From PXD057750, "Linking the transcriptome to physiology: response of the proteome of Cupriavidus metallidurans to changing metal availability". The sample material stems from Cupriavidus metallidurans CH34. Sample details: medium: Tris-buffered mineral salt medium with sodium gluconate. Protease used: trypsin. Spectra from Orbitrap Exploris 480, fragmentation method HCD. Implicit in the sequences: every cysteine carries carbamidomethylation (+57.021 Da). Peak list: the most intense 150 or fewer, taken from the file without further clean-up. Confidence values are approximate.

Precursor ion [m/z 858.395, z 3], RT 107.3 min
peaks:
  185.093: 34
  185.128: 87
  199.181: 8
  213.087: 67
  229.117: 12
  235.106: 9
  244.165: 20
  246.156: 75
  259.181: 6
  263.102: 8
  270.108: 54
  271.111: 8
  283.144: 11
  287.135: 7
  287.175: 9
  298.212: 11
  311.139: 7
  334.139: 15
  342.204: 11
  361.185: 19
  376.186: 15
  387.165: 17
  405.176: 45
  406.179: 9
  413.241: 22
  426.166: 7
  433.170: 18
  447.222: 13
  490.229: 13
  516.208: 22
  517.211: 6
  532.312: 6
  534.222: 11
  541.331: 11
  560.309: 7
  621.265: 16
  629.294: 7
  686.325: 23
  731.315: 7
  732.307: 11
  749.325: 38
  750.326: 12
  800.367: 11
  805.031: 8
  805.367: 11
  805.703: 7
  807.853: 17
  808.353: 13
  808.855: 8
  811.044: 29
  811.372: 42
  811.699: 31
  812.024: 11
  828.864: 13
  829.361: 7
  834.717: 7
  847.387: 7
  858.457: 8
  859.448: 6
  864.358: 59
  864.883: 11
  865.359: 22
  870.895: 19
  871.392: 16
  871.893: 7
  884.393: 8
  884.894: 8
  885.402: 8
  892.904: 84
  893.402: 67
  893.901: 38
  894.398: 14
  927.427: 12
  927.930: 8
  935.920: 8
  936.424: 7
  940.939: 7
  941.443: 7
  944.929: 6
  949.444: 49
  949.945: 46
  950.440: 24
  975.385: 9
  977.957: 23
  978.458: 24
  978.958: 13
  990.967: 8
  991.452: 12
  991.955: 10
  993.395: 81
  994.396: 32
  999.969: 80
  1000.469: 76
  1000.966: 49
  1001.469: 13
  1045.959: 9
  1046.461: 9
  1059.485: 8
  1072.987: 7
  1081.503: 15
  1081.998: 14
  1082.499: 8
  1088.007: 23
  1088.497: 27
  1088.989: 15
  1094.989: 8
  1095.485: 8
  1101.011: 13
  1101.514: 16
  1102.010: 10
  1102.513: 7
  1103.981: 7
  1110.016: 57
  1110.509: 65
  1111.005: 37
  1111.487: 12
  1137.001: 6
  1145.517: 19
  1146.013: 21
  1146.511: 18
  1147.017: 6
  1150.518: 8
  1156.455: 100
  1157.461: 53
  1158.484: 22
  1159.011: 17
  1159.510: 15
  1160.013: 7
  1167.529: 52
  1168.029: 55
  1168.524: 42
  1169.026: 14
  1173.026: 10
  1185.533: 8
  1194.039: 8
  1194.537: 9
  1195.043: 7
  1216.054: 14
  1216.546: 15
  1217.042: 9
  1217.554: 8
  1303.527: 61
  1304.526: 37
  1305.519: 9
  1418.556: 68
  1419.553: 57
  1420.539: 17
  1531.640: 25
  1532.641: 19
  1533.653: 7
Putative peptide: unknown